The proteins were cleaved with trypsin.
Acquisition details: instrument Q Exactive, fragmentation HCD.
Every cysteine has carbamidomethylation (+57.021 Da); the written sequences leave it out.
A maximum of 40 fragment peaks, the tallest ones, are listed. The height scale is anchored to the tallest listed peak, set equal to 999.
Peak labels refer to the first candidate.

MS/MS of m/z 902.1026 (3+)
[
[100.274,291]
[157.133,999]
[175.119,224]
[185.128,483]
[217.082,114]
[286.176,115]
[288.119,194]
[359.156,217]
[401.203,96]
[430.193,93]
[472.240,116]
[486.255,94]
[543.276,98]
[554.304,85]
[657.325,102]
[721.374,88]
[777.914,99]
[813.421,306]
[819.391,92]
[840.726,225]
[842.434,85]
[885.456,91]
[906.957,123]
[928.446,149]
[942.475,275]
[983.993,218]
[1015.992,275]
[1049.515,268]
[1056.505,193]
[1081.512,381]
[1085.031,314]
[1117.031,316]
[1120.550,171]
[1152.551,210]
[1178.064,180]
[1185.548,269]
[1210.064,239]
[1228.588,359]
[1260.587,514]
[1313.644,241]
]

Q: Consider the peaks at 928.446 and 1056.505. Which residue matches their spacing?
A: With a residue mass of 128.059, glutamine (Q) matches the gap of 128.059.

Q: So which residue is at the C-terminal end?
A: It is arginine (R).

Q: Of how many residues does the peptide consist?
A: The peptide has 24 residues.

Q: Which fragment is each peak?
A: y1 at 175.119 | y4 at 554.304 | y7 at 813.421 | y8 at 928.446 | y9 at 1056.505 | y10 at 1185.548 | y11 at 1313.644 | y11^2 at 657.325 | y12^2 at 721.374 | y13^2 at 777.914 | y14^2 at 842.434 | y15^2 at 906.957 | y16^2 at 942.475 | y17^2 at 1015.992 | y18^2 at 1081.512 | y19^2 at 1117.031 | y20^2 at 1152.551 | y21^2 at 1210.064 | y22^2 at 1260.587 | y22^3 at 840.726 | b2 at 185.128 | b3 at 286.176 | b4 at 401.203 | b5 at 472.240 | b6 at 543.276 | y17-64^2 at 983.993 | y18-64^2 at 1049.515 | y19-64^2 at 1085.031 | y20-64^2 at 1120.550 | y21-64^2 at 1178.064 | y22-64^2 at 1228.588 | a2 at 157.133 | TD internal at 217.082 | TDA internal at 288.119 | TDAA internal at 359.156

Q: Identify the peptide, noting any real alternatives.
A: AITDAAMM[Oxidation]AEELKKEQDTSAHLER, fairly high, 95%